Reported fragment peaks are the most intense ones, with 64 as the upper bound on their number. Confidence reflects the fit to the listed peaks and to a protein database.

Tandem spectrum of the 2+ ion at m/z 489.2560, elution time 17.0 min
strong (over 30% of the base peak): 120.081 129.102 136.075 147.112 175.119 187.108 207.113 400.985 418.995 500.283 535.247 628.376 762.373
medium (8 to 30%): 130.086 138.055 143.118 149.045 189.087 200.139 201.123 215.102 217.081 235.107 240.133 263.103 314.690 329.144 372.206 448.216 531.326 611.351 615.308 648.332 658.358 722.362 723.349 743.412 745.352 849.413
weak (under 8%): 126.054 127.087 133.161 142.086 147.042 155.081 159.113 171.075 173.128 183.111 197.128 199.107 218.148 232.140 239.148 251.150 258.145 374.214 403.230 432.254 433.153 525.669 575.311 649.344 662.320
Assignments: no assignments
Top candidate: no confident match
Precursor neutral mass: 976.497 Da

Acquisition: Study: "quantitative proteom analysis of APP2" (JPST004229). Derived from Arabidopsis thaliana. Peptides were produced with trypsin as the protease. MS instrument: Orbitrap Exploris 480 | fragmentation: HCD.